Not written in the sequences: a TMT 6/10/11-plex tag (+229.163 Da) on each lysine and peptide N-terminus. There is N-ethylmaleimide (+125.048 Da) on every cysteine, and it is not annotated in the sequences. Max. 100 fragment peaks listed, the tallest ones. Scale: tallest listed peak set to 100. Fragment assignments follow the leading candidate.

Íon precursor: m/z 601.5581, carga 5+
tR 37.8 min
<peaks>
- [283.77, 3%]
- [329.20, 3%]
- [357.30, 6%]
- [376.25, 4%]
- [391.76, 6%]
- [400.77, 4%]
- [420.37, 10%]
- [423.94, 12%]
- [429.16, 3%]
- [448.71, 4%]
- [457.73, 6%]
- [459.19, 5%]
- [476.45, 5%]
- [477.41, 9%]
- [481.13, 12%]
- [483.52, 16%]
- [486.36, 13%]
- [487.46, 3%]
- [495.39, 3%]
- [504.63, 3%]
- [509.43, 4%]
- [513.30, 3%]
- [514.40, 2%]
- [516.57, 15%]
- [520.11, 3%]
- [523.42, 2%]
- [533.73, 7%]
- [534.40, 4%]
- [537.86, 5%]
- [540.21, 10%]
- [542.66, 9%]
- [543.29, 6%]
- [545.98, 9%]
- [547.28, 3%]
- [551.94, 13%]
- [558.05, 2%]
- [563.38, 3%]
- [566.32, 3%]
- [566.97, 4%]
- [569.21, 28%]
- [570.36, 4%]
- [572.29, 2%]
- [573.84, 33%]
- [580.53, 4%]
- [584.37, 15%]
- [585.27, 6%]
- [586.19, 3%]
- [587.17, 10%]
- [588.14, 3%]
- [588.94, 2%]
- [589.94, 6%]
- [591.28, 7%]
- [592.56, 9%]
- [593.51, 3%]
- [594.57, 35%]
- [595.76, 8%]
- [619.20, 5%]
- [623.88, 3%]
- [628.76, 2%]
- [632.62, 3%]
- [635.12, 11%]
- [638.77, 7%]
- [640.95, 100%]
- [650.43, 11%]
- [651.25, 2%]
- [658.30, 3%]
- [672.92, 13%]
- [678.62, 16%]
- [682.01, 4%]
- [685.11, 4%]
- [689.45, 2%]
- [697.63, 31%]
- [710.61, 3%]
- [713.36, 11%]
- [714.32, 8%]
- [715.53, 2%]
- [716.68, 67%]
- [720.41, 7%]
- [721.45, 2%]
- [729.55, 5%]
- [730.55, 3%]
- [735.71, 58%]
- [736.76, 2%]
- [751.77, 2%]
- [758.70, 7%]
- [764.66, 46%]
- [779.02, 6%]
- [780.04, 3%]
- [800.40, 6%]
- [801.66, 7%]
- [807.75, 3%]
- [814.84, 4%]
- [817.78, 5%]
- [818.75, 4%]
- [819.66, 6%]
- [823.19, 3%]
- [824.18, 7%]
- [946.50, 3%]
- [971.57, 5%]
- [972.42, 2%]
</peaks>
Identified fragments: y1 +K at 376.25 | y3 2+ +LK at 423.94 | y5 2+ +ED at 545.98 | y11 3+ at 640.95 | y12 3+ +L at 678.62 | y13 3+ +G at 697.63 | y14 3+ +G at 716.68 | y15 3+ +G at 735.71 | y16 3+ +S at 764.66 | b1 +V at 329.20 | b3 +PS at 513.30 | b4 +A at 584.37 | b5 +E at 713.36 | b6 +S at 800.40 | b9 +GGG at 971.57 | b9 2+ at 486.36 | b10 2+ +L at 542.66 | b12 2+ +QS at 650.43 | b4 M+1 at 585.27 | b9 M+1 at 972.42
Peptide call: VPSAESGGGLQSSAVKEDLKK 99%
Mods: only the fixed ones
Calculated mass: 3002.7423 Da
Matched intensity: 46%
Bond coverage: 13 of 20
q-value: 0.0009
From protein: MICOS complex subunit Mic25 (Chchd6, Q91VN4)
Protein positions: 107-127
Organism: Mus musculus
Precursor neutral mass: 3002.754 Da
Residues whose order the peaks leave open: P2-S3, Q11-S12, S13-K16, E17-D18, L19-K20

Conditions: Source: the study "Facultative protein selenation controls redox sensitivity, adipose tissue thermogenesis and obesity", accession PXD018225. The sample under study is from Mus musculus. The peptides result from digestion with trypsin. The peptide ions were fragmented by CID; the mass spectrometer was LTQ Orbitrap Velos. Expect fragment mass errors of up to 0.5 m/z.